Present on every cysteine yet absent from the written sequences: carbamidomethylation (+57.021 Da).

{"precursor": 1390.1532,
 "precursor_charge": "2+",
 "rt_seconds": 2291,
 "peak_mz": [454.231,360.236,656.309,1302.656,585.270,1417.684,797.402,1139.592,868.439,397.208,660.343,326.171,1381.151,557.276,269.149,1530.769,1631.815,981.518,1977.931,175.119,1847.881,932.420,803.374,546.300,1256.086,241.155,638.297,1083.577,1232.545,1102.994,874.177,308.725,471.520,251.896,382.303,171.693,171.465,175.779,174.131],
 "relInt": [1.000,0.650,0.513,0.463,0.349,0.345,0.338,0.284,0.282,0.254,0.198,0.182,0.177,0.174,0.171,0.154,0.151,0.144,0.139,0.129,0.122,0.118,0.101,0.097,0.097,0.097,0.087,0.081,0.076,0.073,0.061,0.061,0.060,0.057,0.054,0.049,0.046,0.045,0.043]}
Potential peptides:
1. (+26.02)-IEGAGMAFESETIDYGTIAHNADGKR | 0.90
Mods: an acetaldehyde adduct on the N-terminus
Calculated mass: 2778.2919 Da
Mass error: -0.0 ppm
Explained intensity: 89%
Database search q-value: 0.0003
Source protein: DUF1573 domain-containing protein (Fjoh_1722, A5FJ62)
Position in protein: 36-61
Taxon: Flavobacterium johnsoniae
Observed mass: 2778.292 Da
Peak labels: y1 = 175.119; a2 = 241.155; b2 = 269.149; b3 = 326.171; y3 = 360.236; b4 = 397.208; b5 = 454.231; y5 = 546.300; a6 = 557.276; b6 = 585.270; b7-H2O = 638.297; b7 = 656.309; y6 = 660.343; y7 = 797.402; b8 = 803.374; y8 = 868.439; b9 = 932.420; y9 = 981.518; y11 = 1139.592; y24 2+ = 1256.086; y12 = 1302.656; precursor-H2O 2+ = 1381.151; y13 = 1417.684; y14 = 1530.769; y15 = 1631.815; y17 = 1847.881

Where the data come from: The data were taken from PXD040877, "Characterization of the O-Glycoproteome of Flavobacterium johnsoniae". Derived from Flavobacterium johnsoniae UW101. Recorded for this sample: strain: UW101; extract: SDS-PAGE gel bands, trypsin digest. Digestion: trypsin. Data acquired on Orbitrap Fusion Lumos.